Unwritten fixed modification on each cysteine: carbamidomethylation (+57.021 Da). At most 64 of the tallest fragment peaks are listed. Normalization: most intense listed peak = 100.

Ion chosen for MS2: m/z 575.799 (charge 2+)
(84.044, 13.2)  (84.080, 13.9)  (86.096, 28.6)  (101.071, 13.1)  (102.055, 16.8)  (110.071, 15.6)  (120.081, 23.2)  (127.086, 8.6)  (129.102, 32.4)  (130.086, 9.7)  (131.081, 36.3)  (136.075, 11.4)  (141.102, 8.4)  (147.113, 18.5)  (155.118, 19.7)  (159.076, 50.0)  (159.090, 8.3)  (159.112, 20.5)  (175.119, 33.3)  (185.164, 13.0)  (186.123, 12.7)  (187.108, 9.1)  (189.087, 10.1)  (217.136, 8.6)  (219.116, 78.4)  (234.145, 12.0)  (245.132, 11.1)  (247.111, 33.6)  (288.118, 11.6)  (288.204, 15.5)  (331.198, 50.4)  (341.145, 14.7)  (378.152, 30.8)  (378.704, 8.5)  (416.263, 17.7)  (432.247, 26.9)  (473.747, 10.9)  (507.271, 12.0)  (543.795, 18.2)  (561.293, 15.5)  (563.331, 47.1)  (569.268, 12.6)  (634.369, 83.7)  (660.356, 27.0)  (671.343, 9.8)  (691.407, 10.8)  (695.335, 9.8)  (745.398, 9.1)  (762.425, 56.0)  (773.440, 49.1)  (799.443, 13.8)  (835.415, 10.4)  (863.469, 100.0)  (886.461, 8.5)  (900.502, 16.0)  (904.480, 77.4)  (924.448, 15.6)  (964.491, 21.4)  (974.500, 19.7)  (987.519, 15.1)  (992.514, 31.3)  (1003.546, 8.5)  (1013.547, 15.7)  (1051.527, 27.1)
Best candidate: M(ox)VMLVETPSK
Confidence in the match: 99%
Next best: n/a
PTMs: oxidation on M1 | Elemental formula: C49H87N11O16S2 | Theoretical neutral mass: 1149.5774 Da | Explained intensity: 37% | Bond coverage: 9 of 9 | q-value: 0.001 | Protein: non-specific serine/threonine protein kinase (ROP33, S8GP43) | Protein's organism: Toxoplasma gondii | Neutral mass: 1149.583 Da | Residues whose order the peaks leave open: none
Ion assignments:
immonium E-H2O	84.04
immonium K-NH3	84.08
immonium L/I	86.10
immonium E	102.06
y1-H2O	129.10
y1-NH3	130.09
y1	147.11
a2	219.12
y2	234.15
b2	247.11
y3	331.20
b3	378.15
y4	432.25
parent-CH4SO^2+	543.80
y5	561.29
y6	660.36
y7	773.44
y8	904.48
y9	1003.55
Further peaks fit a co-eluting peptide: SAETQAFQLR, 2+, precursor 575.80. Ions: b2 159.08, y1 175.12, b3 288.12, y2 288.20, y3 416.26, y4 563.33, y5 634.37, y6 762.43, y7 863.47, y8 992.51

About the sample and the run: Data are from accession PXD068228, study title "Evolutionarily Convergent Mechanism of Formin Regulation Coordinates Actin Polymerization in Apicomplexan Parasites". The origin of the sample is Toxoplasma gondii ME49. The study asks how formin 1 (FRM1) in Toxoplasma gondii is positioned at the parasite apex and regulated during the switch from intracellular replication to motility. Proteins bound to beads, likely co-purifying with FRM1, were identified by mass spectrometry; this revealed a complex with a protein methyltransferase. Sample conditions: strain: ME49; extract: in-gel tryptic digest. Enzyme used for proteolysis: trypsin. Recorded on Orbitrap Eclipse.